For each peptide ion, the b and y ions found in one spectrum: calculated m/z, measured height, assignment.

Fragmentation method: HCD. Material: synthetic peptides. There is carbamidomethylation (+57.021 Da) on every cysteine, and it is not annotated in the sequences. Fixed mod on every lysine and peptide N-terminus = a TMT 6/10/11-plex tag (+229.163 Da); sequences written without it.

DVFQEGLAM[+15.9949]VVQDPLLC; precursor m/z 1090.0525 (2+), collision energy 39
179.048   78 "y1"
292.133   70 "y2"
345.197   44 "b1"
405.217   3 "y3"
444.266   43 "b2"
502.269   28 "y4"
591.334   44 "b3"
617.296   3 "y5"
719.393   51 "b4"
848.435   45 "b5"
905.457   100 "b6"
1018.541   54 "b7"
1089.578   55 "b8"
1236.613   20 "b9"
1335.682   8 "b10"
1434.750   3 "b11"
1677.836   1 "b13"

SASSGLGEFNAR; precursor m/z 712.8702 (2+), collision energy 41
175.119   98 "y1"
246.156   26 "y2"
317.202   55 "b1"
360.199   9 "y3"
388.239   33 "b2"
475.271   31 "b3"
507.267   56 "y4"
562.303   26 "b4"
619.325   100 "b5"
636.310   6 "y5"
693.331   16 "y6"
732.409   44 "b6"
789.430   59 "b7"
806.416   7 "y7"
863.437   20 "y8"
918.473   68 "b8"
950.469   15 "y9"
1037.501   23 "y10"
1065.541   9 "b9"
1108.538   20 "y11"
1179.584   6 "b10"

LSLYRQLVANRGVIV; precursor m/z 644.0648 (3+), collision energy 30
118.086   13 "y1"
231.170   36 "y2"
343.254   20 "b1"
430.286   6 "b2"
431.771   100 "b5^2"
495.800   15 "b6^2"
543.370   22 "b3"
552.342   23 "b7^2"
601.877   23 "b8^2"
612.880   7 "y11^2"
637.395   10 "b9^2"
657.404   16 "y6"
694.412   20 "y12^2"
706.434   14 "b4"
728.441   31 "y7"
750.954   11 "y13^2"
794.470   30 "y14^2"
827.510   24 "y8"
940.594   14 "y9"
1068.652   25 "y10"

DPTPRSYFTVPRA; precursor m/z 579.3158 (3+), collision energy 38
343.209   9 "y3"
345.197   100 "b1"
398.729   4 "b5^2"
442.250   5 "b2"
523.777   4 "b7^2"
543.298   26 "b3"
597.325   10 "y10^2"
647.849   12 "y11^2"
690.393   9 "y6"
696.375   47 "y12^2"
697.369   14 "b10^2"
853.457   4 "y7"
940.489   7 "y8"

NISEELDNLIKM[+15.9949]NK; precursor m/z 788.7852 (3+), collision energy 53
344.213   100 "b1"
376.276   16 "y1"
457.297   25 "b2"
490.319   9 "y2"
544.329   18 "b3"
673.372   18 "b4"
802.414   14 "b5"
915.498   3 "b6"
1030.525   6 "b7"
1144.568   2 "b8"

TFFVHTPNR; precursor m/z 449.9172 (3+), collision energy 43
175.119   33 "y1"
193.611   1 "y3^2"
289.162   5 "y2"
312.664   1 "y5^2"
331.218   65 "b1"
386.215   44 "y3"
478.286   100 "b2"
487.262   20 "y4"
624.321   9 "y5"
625.355   64 "b3"
723.390   3 "y6"
724.423   13 "b4"
870.458   1 "y7"

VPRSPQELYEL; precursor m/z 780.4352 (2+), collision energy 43
132.102   13 "y1"
261.145   2 "y2"
329.239   60 "b1"
383.742   4 "b5^2"
447.772   16 "b6^2"
512.293   100 "b7^2"
568.835   25 "b8^2"
582.393   5 "b3"
650.367   12 "b9^2"
669.424   3 "b4"
714.888   8 "b10^2"
766.477   2 "b5"
894.536   4 "b6"
1023.578   26 "b7"
1136.662   6 "b8"
1231.632   15 "y10"

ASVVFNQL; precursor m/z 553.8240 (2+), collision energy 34
132.102   3 "y1"
260.160   3 "y2"
301.207   4 "b1"
374.203   1 "y3"
388.239   11 "b2"
487.308   59 "b3"
586.376   100 "b4"
733.445   35 "b5"
847.488   15 "b6"
975.546   1 "b7"

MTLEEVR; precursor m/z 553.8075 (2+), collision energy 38
175.119   48 "y1"
274.187   100 "y2"
361.211   14 "b1"
403.230   11 "y3"
462.258   13 "b2"
575.342   13 "b3"
645.357   3 "y5"
704.385   23 "b4"
746.404   7 "y6"
833.428   31 "b5"
932.496   4 "b6"

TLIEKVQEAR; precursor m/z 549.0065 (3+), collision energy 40
175.119   50 "y1"
246.156   100 "y2"
331.218   22 "b1"
375.199   4 "y3"
444.302   31 "b2"
480.295   12 "y6^2"
503.257   8 "y4"
522.347   48 "b5^2"
544.817   5 "y7^2"
557.386   15 "b3"
571.881   22 "b6^2"
601.359   6 "y8^2"
602.326   7 "y5"
635.910   31 "b7^2"
657.901   11 "y9^2"
686.429   28 "b4"
700.432   37 "b8^2"

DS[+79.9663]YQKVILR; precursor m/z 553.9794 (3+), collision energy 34
175.119   89 "y1"
288.203   15 "y2"
345.197   52 "b1"
401.287   12 "y3"
429.310   12 "y5^2"
493.340   19 "y6^2"
500.355   10 "y4"
512.195   15 "b2"
574.871   100 "y7^2"
580.791   34 "b5^2"
630.326   37 "b6^2"
658.370   17 "y8^2"
686.868   30 "b7^2"
743.410   25 "b8^2"
803.317   2 "b4"